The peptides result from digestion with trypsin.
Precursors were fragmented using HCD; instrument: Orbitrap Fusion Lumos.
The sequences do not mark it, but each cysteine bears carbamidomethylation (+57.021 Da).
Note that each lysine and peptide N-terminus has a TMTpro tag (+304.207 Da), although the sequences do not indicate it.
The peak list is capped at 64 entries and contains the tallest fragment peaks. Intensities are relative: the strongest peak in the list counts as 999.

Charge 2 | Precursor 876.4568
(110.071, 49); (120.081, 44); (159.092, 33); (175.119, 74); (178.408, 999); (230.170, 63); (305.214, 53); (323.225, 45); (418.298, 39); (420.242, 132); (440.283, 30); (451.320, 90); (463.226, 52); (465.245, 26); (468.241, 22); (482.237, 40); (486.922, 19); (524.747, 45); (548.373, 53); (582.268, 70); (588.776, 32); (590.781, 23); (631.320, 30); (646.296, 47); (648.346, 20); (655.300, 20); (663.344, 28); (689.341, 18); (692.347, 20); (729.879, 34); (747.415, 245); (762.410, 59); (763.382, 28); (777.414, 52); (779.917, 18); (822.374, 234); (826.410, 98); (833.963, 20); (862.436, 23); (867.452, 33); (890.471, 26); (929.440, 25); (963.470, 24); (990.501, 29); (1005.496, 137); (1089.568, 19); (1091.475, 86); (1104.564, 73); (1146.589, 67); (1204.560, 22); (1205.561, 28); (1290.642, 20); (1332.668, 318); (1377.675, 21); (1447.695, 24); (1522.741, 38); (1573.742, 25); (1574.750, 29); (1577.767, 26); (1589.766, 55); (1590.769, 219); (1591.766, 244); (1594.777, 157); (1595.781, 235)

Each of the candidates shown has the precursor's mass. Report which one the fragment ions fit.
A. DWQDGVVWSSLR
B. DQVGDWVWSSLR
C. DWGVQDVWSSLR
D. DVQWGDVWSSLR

Candidate C. Series b and y, matched ions: 11 for A, 10 for B, 16 for C and 12 for D.

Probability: 99%
Peak annotations: 175.12 = y1, 648.35 = y5, 747.42 = y6, 862.44 = y7, 990.50 = y8, 1089.57 = y9, 1146.59 = y10, 1332.67 = y11, 420.24 = b1, 663.34 = b3, 762.41 = b4, 890.47 = b5, 1005.50 = b6, 1104.56 = b7, 1290.64 = b8, 1377.68 = b9, 631.32 = y5-17, 867.45 = precursor-18(2+), 159.09 = imm. W, 305.21 = intact tag